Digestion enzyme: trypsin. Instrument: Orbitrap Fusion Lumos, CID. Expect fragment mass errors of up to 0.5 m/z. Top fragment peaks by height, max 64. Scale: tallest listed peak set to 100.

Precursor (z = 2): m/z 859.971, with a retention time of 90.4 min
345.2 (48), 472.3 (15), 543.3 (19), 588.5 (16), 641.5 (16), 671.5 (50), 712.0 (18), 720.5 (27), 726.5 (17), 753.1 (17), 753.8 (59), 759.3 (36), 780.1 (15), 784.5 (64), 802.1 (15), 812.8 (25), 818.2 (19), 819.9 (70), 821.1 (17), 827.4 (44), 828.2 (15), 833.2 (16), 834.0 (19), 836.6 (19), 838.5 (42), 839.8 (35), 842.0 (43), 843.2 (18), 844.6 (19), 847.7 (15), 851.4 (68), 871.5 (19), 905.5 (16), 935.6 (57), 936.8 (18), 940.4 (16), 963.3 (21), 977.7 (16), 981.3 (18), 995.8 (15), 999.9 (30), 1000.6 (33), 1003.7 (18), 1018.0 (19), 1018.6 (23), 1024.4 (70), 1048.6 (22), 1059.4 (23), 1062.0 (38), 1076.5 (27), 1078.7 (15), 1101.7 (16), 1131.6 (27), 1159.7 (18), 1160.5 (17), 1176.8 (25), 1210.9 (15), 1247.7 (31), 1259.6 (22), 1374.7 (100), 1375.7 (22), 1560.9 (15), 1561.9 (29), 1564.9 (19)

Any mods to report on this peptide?
Yes, specifically a TMT 6/10/11-plex tag on the N-terminus.

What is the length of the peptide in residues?
Its length is 13 residues.

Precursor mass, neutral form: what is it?
1717.927 Da. Working: subtract the proton mass 1.00728 from the m/z, then multiply by 2.

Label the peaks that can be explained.
y3 (345.2), y8 (935.6), y9 (1048.6), y10 (1176.8), y11 (1247.7), y12 (1375.7), b2 (472.3), b3 (543.3), b4 (671.5), b5 (784.5), b6 (871.5), b7 (1018.6), b8 (1131.6), b9 (1259.6), b10 (1374.7), y10-NH3 (1159.7), b7-H2O (1000.6), prec-H2O++ (851.4), y10-NH3 13C (1160.5)

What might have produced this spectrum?
(+229.16)-NQAQISFIQDIGR
Probability correct: 0.99

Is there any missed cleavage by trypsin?
None.

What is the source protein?
Cell cycle checkpoint protein RAD17 (RAD17, O75943), residues 574 to 586.